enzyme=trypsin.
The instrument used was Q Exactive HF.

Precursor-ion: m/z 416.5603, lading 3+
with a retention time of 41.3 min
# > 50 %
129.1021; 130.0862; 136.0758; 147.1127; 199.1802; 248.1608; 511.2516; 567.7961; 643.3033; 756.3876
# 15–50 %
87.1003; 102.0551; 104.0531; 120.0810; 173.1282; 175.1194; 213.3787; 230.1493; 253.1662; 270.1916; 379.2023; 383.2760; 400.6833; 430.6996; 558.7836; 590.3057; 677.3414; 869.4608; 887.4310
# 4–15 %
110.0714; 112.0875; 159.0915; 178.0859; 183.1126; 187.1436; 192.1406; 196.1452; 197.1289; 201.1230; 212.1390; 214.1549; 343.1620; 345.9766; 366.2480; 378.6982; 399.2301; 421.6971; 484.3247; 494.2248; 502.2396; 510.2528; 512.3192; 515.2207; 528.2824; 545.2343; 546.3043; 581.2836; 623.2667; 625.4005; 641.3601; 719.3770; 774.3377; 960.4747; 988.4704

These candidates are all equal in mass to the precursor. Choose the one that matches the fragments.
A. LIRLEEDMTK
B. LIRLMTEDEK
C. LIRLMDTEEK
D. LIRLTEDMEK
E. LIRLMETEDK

Choice A, LIRLEEDMTK.

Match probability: 0.99
Assigned peaks: 102.06 [imm(E)]; 104.05 [imm(M)]; 112.09 [imm(R-NH3)]; 129.10 [y1-H2O]; 130.09 [y1-NH3]; 147.11 [y1]; 192.14 [b3++]; 199.18 [a2]; 230.15 [y2-H2O]; 248.16 [y2]; 270.19 [internal IR]; 366.25 [b3-NH3]; 379.20 [y3]; 383.28 [b3]; 494.22 [y4]; 502.24 [y8-H2O++]; 511.25 [y8++]; 512.32 [internal IRLE]; 558.78 [y9-H2O++]; 567.80 [y9++]; 623.27 [y5]; 625.40 [b5]; 869.46 [b7]